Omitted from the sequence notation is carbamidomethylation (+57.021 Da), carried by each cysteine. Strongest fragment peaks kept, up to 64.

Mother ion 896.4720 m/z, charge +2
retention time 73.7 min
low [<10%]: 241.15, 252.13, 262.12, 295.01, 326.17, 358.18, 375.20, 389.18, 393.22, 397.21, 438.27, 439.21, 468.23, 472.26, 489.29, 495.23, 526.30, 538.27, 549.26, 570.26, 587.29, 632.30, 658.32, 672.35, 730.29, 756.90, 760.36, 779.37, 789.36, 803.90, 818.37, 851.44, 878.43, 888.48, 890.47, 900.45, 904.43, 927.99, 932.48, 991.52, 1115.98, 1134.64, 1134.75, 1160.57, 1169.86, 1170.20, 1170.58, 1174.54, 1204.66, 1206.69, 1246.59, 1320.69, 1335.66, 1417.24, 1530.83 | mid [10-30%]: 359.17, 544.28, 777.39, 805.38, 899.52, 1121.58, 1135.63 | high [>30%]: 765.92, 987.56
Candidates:
- FNPIDAFPGDIVIFAR [0.90]
Modifications: none; Molecular formula: C86H126N20O22; Calculated monoisotopic mass: 1790.9356 Da; Neutral mass: 1790.929 Da; Order taken from the database: F1-N2, P8-I13, F14-R16
Fragment ions:
b2+: 262.12
internal PID: 326.17
b3+: 359.17
y3+: 393.22
internal PIDA: 397.21
b4+: 472.26
y4-NH3+: 489.29
internal PIDAF: 544.28
b5-NH3+: 570.26
b5+: 587.29
b6+: 658.32
y14-H2O++: 756.90
y14++: 765.92
a7+: 777.39
b7+: 805.38
y9+: 987.56
y10+: 1134.64
y12+: 1320.69
y14+: 1530.83

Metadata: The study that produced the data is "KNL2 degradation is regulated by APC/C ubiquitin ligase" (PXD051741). Sample species: Arabidopsis thaliana. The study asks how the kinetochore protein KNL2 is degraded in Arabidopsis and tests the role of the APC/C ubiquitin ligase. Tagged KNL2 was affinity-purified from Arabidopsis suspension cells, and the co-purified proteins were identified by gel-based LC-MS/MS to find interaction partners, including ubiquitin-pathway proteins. Experimental condition: extract: IgG bead affinity purification, in-gel tryptic digest. Protease: trypsin. The peptides were measured on maXis.